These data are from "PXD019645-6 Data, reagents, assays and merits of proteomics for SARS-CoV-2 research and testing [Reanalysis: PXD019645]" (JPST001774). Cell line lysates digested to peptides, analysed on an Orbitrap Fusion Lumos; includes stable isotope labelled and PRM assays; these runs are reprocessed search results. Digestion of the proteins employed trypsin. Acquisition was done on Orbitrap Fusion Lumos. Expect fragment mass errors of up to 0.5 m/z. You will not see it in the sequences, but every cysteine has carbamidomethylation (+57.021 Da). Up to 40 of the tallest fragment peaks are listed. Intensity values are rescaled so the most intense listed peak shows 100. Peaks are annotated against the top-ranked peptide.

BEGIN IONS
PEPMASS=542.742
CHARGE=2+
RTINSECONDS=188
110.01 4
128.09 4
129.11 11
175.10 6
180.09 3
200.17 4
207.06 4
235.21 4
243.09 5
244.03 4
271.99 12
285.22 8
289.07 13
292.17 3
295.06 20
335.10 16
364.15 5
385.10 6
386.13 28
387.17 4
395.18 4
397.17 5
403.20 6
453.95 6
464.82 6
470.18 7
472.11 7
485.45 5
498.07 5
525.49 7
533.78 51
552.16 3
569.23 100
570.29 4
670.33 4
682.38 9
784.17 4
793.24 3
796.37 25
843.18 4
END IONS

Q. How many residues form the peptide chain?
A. Length: 8 residues.

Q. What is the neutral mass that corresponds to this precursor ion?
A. Multiplying (m/z − 1.00728) by 2 gives a neutral mass of 1083.469 Da.

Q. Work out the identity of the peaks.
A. 175.10 (y1); 335.10 (y2); 472.11 (y3); 569.23 (y4); 285.22 (y4++); 682.38 (y5); 796.37 (y6); 289.07 (b2); 403.20 (b3); 552.16 (y4-NH3); 271.99 (b2-NH3); 385.10 (b3-H2O); 386.13 (b3-NH3); 533.78 (precursor-H2O++); 110.01 (immonium H); 387.17 (b3-NH3 M+1); 570.29 (y4 M+1)

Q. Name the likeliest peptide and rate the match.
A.
- QCNLPHCR, probability 99%